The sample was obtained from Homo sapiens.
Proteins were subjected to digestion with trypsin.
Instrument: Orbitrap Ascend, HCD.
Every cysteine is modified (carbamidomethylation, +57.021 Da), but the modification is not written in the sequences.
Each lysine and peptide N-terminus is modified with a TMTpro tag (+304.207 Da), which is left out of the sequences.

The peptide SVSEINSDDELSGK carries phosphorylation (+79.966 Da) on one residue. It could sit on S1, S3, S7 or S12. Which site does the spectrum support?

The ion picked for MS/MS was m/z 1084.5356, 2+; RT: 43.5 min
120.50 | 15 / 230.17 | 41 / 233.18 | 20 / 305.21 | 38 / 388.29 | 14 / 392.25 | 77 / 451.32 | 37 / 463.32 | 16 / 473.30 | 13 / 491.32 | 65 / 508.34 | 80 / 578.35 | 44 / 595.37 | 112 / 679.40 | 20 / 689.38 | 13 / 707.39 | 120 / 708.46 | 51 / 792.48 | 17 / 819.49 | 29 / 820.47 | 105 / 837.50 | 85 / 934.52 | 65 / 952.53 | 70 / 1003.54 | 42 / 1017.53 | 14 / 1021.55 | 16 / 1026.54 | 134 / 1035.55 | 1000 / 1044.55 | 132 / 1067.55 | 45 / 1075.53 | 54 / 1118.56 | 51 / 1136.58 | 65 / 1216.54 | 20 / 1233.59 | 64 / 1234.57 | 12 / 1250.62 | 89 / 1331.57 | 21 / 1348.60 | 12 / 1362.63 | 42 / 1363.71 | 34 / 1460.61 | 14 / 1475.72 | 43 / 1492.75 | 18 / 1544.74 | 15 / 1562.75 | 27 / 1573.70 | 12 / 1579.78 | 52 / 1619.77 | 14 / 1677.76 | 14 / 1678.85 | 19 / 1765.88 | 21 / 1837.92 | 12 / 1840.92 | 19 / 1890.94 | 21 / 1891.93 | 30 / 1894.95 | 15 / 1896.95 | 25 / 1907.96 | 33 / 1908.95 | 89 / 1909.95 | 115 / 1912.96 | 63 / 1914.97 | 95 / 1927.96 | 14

The modified site is S7, giving SVSEINS(+79.97)DDELSGK. It is S7, and not S3, that fits b4 at 707.39 and y9 at 1348.60. Compatible with y3 at 595.37, y5 at 837.50 and y6 at 952.53: S7. Not compatible: S12. Putting the modification on S7 matches b1 at 392.25, b4 at 707.39 and y12 at 1677.76; putting it on S1 does not.

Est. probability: 99%
Marked peaks: 305.21 -> cleaved tag, 392.25 -> b1, 451.32 -> y1, 463.32 -> a2, 473.30 -> b2-H2O, 491.32 -> b2, 508.34 -> y2, 578.35 -> b3, 595.37 -> y3, 679.40 -> a4, 689.38 -> b4-H2O, 707.39 -> b4, 708.46 -> y4, 792.48 -> a5, 819.49 -> y5-H2O, 820.47 -> b5, 837.50 -> y5, 934.52 -> b6, 952.53 -> y6, 1003.54 -> b7-H3PO4, 1035.55 -> p-H3PO4^2, 1067.55 -> y7, 1075.53 -> p-H2O^2, 1118.56 -> b8-H3PO4, 1136.58 -> y8-H3PO4, 1216.54 -> b8, 1233.59 -> b9-H3PO4, 1250.62 -> y9-H3PO4, 1331.57 -> b9, 1348.60 -> y9, 1362.63 -> b10-H3PO4, 1363.71 -> y10-H3PO4, 1460.61 -> b10, 1475.72 -> b11-H3PO4, 1492.75 -> y11-H3PO4, 1562.75 -> b12-H3PO4, 1573.70 -> b11, 1579.78 -> y12-H3PO4, 1619.77 -> b13-H3PO4, 1677.76 -> y12, 1678.85 -> y13-H3PO4